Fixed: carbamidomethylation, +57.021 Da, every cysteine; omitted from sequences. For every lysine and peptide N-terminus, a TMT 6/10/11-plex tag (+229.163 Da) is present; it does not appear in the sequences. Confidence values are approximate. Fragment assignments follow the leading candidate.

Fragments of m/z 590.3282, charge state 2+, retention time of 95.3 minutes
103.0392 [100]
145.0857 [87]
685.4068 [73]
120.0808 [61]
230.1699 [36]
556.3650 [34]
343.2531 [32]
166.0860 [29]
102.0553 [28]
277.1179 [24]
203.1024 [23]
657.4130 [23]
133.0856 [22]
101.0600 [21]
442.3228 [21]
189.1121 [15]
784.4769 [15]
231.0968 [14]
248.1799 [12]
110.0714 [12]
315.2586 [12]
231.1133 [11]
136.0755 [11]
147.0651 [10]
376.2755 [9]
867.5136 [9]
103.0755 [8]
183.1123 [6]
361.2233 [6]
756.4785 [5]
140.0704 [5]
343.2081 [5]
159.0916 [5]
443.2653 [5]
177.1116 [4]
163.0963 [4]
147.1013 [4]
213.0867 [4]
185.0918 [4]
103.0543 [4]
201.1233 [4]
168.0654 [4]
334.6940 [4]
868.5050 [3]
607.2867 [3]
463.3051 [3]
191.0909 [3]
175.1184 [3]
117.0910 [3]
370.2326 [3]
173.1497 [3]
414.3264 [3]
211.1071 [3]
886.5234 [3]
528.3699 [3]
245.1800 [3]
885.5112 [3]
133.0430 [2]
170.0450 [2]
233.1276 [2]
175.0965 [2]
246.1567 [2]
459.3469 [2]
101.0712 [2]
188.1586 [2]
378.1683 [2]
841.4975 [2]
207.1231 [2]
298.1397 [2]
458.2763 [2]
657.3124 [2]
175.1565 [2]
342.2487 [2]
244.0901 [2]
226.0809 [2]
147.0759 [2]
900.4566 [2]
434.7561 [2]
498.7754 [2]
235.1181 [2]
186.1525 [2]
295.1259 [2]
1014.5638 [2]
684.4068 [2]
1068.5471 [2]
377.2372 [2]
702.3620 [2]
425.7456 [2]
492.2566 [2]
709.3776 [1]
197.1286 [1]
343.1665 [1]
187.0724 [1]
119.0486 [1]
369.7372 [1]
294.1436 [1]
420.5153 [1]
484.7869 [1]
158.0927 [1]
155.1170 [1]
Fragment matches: E immonium 102.06, F immonium 120.08, y1 166.09, intact tag 230.17, y2-H2O 277.12, y2 295.13, a1 315.26, b1 343.25, y3-H2O 378.17, a2 414.33, b2 442.32, a3 528.37, b3 556.37, a4 657.41, b4 685.41, a5 756.48, b5 784.48, b6-H2O 867.51, b6-NH3 868.51, b7 1014.56
Leading candidate: LVNEVTEF
Assignment confidence: 99%
Modifications: only the fixed ones
Calculated mass: 1178.6386 Da
Intensity explained: 44%
Cleavages seen: 7 of 7
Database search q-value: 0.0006
Neutral mass: 1178.642 Da
Peptide ends: one end was not made by the enzyme
Residues the ladder does not order: none

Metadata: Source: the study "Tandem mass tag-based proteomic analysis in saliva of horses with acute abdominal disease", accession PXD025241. Sample source (organism): Equus caballus. Recorded for this sample: material: saliva; mixed conditions: acute abdominal disease and healthy horses with pooled internal standard. Enzyme used for proteolysis: trypsin. The spectra were recorded on Q Exactive Plus.